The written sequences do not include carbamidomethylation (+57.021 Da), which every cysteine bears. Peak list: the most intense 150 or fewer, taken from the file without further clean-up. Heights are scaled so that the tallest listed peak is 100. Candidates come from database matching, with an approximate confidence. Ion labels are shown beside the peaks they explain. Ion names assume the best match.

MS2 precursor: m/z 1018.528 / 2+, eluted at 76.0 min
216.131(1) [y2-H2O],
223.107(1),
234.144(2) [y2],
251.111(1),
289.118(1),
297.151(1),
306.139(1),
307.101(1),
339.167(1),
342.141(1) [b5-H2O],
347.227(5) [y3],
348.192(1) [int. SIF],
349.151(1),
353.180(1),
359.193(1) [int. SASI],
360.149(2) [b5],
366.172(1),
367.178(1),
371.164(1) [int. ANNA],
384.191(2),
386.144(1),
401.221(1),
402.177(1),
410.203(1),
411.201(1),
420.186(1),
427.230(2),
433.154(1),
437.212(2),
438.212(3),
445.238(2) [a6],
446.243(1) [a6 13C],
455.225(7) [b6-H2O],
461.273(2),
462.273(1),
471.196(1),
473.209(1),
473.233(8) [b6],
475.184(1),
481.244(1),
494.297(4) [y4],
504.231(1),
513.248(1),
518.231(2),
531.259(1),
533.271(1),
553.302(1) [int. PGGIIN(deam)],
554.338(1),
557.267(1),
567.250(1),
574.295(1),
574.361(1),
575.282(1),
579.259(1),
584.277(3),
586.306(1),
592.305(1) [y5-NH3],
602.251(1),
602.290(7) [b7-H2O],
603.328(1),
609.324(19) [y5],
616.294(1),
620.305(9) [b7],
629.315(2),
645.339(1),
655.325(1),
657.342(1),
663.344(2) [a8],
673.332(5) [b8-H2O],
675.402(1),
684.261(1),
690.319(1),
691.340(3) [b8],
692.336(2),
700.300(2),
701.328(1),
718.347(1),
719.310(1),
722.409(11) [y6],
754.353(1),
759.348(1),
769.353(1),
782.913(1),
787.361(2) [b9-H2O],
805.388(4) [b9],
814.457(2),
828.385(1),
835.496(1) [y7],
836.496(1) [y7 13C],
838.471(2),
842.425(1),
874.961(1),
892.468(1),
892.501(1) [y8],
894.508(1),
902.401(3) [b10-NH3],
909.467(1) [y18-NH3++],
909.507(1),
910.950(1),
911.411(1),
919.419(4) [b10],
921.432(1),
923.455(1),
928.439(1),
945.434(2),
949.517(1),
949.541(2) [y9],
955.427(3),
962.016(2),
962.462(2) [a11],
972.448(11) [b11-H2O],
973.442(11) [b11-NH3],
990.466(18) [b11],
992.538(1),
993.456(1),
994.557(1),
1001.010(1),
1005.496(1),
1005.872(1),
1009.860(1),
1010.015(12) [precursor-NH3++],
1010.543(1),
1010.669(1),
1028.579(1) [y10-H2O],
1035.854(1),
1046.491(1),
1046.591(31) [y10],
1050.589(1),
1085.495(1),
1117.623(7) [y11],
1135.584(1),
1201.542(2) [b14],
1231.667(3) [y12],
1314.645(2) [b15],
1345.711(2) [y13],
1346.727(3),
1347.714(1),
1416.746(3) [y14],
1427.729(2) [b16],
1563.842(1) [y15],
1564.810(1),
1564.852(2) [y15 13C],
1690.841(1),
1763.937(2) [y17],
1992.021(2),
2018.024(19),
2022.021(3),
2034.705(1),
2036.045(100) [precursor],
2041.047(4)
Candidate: GGSASIFANNAPGGIIN(deam)FISK (near certain)
Mods: deamidation on N17
Formula: C91H142N24O29
Matched intensity: 72%
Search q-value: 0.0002
Observed mass: 2035.041 Da
Order not fixed by the main ion series: G1-A4, S20-K21

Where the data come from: The biological source of the sample is Flavobacterium johnsoniae. Recorded for this sample: medium: CYE medium. Cleaved with trypsin. Spectrometer: timsTOF Pro.